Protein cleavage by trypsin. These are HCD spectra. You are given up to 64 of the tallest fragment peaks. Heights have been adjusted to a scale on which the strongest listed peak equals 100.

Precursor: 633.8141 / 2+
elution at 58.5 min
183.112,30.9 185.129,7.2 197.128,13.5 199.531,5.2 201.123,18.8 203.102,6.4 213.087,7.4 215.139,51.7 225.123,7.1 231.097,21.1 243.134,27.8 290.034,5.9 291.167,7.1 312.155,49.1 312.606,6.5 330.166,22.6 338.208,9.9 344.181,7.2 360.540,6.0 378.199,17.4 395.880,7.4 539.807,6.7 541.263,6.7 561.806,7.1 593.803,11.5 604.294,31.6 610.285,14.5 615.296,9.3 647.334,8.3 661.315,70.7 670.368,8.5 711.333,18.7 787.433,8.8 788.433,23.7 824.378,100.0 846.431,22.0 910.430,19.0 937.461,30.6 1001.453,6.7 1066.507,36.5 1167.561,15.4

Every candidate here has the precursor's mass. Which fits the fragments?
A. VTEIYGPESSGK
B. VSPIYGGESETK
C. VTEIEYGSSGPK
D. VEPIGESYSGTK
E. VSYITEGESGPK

Answer: A
Matched b and y ion counts: 10 for A, 1 for B, 6 for C, 1 for D and 1 for E.

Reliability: almost certain
Interpreted peaks:
b2-H2O: 183.11
b2: 201.12
int TE-CO: 203.10
int TE-H2O: 213.09
int EI-CO: 215.14
int EI-H2O: 225.12
int TE: 231.10
int EI: 243.13
y3: 291.17
b3-H2O: 312.16
b3: 330.17
int TEI: 344.18
y4: 378.20
y6: 604.29
y7: 661.32
y8: 824.38
y9: 937.46
y10: 1066.51
y11: 1167.56